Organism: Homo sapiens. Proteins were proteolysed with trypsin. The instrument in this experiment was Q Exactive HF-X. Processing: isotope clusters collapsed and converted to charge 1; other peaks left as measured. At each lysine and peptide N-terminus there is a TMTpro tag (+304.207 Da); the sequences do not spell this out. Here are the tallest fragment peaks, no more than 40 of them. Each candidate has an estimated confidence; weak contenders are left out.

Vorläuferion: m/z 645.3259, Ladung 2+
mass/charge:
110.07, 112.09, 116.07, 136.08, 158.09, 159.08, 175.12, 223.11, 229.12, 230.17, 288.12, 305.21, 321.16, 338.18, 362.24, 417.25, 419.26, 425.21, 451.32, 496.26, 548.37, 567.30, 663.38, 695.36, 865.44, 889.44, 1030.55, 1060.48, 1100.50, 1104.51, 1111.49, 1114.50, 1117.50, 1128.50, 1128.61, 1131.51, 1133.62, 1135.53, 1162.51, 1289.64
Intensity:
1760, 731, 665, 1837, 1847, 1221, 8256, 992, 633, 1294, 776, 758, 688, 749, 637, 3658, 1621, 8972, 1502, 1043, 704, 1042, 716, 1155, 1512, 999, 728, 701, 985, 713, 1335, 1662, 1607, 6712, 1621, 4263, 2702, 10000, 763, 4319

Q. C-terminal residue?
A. Arginine (R).

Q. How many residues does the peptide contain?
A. 9 amino acid residues.

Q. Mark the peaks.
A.
175.12  y1 +R
338.18  y2 +Y
425.21  y3 +S
362.24  b1 +G
419.26  b2 +G
663.38  b4 +PF
865.44  b6 +SD
158.09  y1-NH3
321.16  y2-NH3
1289.64  precursor
112.09  immonium R-NH3
136.08  immonium Y
305.21  cleaved tag

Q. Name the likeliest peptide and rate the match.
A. GGPFSDSYR
Match probability: 0.99

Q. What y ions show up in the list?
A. y1, y2 and y3.